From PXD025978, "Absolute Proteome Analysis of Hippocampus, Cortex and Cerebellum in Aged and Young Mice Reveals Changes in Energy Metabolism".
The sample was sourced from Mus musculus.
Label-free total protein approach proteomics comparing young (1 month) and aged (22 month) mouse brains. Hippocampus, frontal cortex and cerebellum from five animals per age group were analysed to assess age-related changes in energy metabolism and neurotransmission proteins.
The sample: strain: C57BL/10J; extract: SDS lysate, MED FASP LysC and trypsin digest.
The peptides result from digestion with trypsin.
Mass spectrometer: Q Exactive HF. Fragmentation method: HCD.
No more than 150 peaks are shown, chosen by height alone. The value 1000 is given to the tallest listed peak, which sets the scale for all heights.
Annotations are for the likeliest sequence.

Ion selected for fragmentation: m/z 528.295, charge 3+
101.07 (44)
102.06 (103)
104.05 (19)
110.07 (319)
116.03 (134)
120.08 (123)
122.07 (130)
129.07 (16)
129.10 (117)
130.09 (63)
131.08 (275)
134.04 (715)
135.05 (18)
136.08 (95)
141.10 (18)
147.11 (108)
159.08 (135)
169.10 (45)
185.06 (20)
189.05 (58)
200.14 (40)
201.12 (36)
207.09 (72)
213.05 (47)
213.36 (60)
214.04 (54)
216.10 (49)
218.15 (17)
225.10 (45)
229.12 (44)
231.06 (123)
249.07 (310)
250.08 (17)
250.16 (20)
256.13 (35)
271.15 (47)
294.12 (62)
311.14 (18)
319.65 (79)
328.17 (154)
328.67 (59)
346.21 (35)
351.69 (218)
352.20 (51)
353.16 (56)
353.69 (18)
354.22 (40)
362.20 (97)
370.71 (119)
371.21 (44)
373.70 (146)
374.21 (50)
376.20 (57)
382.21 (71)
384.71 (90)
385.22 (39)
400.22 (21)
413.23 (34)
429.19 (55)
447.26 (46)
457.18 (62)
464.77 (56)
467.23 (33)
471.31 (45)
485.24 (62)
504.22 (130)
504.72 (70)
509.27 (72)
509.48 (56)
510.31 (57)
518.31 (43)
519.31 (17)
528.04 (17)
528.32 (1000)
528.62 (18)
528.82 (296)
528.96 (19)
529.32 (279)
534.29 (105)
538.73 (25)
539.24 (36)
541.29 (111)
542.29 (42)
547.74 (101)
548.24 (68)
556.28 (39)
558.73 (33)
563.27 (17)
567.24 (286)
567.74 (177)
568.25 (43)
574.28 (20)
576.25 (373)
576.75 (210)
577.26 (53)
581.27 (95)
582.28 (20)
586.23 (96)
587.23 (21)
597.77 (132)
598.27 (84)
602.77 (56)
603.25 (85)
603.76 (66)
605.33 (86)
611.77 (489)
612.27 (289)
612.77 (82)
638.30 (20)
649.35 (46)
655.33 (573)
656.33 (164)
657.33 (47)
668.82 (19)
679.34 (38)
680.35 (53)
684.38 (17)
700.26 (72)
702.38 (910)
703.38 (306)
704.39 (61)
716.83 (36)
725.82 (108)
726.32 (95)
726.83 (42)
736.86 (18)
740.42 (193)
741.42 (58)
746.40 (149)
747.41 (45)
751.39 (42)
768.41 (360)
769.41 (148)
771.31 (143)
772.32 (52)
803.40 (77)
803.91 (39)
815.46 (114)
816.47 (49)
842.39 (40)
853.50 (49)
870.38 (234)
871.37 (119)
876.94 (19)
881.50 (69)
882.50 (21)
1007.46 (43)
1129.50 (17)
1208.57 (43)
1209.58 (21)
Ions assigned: 147.11 -> y1 +K, 218.15 -> y2 +A, 346.21 -> y4 +GA, 447.26 -> y5 +T, 534.29 -> y6 +S, 605.33 -> y7 +A, 702.38 -> y8 +P, 351.69 -> y8^2, 815.46 -> y9 +I, 464.77 -> y10^2 +I, 271.15 -> b3 +GRG, 413.23 -> b5 +AA, 541.29 -> b6 +Q, 655.33 -> b7 +N, 328.17 -> b7^2, 768.41 -> b8 +I, 384.71 -> b8^2, 881.50 -> b9 +I, 129.10 -> y1-18, 130.09 -> y1-17, 200.14 -> y2-18, 201.12 -> y2-17, 684.38 -> y8-18, 638.30 -> b7-17, 319.65 -> b7-17^2, 751.39 -> b8-17, 376.20 -> b8-17^2, 740.42 -> a8, 853.50 -> a9, 256.13 -> internal PAS, 485.24 -> internal PASTGA, 101.07 -> imm Q, 328.67 -> b7^2 iso1, 352.20 -> y8^2 iso1, 542.29 -> b6 iso1, 656.33 -> b7 iso1, 657.33 -> b7 iso2, 703.38 -> y8 iso1, 704.39 -> y8 iso2, 741.42 -> a8 iso1, 769.41 -> b8 iso1, 816.47 -> y9 iso1
Assignment: GRGAAQNIIPASTGAAK
Probability correct: 99%
Other possibilities: -
Formula: C66H115N23O22 | Theoretical neutral mass: 1581.8587 Da | Matched intensity: 32% | Cleavages seen: 12 of 16 | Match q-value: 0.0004 | Termini: one end was not made by the enzyme | Order not fixed by the main ion series: G1-G3, G14-A15